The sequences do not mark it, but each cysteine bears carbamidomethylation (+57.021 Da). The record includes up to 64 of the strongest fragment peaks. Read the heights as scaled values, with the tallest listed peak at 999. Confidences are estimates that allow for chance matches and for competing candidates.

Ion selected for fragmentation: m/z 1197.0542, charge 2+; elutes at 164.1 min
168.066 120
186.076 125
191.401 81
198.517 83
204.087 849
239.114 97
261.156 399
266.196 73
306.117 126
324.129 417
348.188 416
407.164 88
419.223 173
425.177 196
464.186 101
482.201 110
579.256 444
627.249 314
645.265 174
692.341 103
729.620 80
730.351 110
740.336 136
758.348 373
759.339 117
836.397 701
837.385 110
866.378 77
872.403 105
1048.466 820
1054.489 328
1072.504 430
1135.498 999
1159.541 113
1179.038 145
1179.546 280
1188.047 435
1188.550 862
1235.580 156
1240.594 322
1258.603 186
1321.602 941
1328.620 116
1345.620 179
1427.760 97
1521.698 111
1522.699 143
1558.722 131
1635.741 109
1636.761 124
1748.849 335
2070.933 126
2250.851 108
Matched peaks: 1135.50: y12; 1321.60: y14; 1188.55: p-NH3++; 1048.47: y11; 836.40: y9; 579.26: y6; 1188.05: p-H2O++; 1072.50: b10; 324.13: b3; 348.19: y4; 261.16: y3; 758.35: b7; 1748.85: y18; 1054.49: b10-H2O; 1240.59: b12-H2O; 627.25: b6-H2O; 425.18: b4; 1258.60: b12; 1345.62: b13; 645.27: b6; 419.22: y5; 1522.70: y16 M+1; 740.34: b7-H2O; 306.12: b3-H2O; 1328.62: b13-NH3; 1159.54: b11; 1521.70: y16; 730.35: a7; 482.20: b5; 1635.74: y17; 872.40: b8; 692.34: y7; 464.19: b5-H2O; 239.11: int. HT; 407.16: b4-H2O
Proposed sequence: EGHTGYLNTVSVSPDGSLCASGGK
Match confidence: high, 99%
Modifications: only the fixed ones | Calculated monoisotopic mass: 2392.0965 Da | Precursor error: -1.1 ppm | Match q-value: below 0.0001 | Protein: Small ribosomal subunit protein RACK1 (TRIADDRAFT_37621, B3RW27) | Position in protein: 190-213 | Precursor neutral mass: 2392.094 Da

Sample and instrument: The sample was taken from Trichoplax sp. H2. Sample details: material: whole animals. Protease for the digest: trypsin. The instrument in this experiment was Q Exactive; ions were fragmented by HCD.